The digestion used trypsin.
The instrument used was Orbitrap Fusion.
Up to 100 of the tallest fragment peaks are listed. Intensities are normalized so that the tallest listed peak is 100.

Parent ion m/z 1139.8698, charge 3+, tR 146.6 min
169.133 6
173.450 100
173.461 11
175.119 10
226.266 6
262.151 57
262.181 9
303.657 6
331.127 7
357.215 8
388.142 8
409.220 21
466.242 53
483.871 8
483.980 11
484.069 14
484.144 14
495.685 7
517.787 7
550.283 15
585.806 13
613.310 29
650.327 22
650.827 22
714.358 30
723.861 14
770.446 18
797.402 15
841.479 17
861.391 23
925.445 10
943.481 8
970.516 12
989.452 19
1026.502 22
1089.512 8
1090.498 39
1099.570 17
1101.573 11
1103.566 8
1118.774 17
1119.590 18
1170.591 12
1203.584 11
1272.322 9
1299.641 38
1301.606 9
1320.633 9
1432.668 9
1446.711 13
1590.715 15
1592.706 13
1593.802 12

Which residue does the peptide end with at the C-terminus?
The residue is arginine (R).

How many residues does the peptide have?
Residue count: 31.

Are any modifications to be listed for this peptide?
Yes. To be listed: oxidation on M25.

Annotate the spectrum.
y1 +R (175.119), y2 +S (262.151), y3 +F (409.220), y4 +G (466.242), y5 +F (613.310), y6 +T (714.358), y7 +M[+15.9949] (861.391), y8 +Q (989.452), y9 +T (1090.498), y10 +L (1203.584), y12 +ND (1432.668), y14 +GT (1590.715), b4 (357.215), b8 (770.446), b9 +A (841.479), b10 +E (970.516), b11 +E (1099.570), b11^2 (550.283), b12 +A (1170.591), b12^2 (585.806), b13 +E (1299.641), b13^2 (650.327), b14 +F (1446.711), b14^2 (723.861), b15 +F (1593.802), b15^2 (797.402), y9-64 (1026.502), int(TND) (331.127), b13^2 M+1 (650.827)

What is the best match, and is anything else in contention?
AALTADKVAEEAEFFSFGTNDLTQM[+15.9949]TFGFSR (firm)